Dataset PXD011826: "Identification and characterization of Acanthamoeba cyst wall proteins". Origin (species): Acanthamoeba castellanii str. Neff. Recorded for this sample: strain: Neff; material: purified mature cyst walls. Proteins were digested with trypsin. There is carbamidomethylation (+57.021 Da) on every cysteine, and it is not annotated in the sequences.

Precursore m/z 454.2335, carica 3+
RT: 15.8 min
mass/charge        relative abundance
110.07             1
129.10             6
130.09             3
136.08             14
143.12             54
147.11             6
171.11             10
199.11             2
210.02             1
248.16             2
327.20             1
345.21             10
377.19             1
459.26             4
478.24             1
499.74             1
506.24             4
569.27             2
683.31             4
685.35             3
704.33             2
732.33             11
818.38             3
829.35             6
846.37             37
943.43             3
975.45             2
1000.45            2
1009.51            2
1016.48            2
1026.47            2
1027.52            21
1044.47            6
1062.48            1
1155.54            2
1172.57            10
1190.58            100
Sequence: GIYGREPENPTK
ID confidence: high, 99%
Alternatives: none in contention
Chemical formula: C59H93N17O20; Mass error: +0.3 ppm; Backbone bonds with an ion: 7 of 11; Protein match: Ribosomal protein L22, putative (ACA1_267880, L8H2L6); Protein positions: 4-15; Species: Acanthamoeba castellanii
Assigned peaks:
ion	m/z
y1-H2O	129.10
y1-NH3	130.09
Y immonium	136.08
a2	143.12
y1	147.11
b2	171.11
int(PT)	199.11
y2	248.16
y3-H2O	327.20
y3	345.21
int(YGR)	377.19
y4	459.26
b9-H2O²⁺	499.74
int(YGRE)	506.24
y6	685.35
y9-H2O	1009.51
b9	1016.48
y9	1027.52
y10-H2O	1172.57
y10	1190.58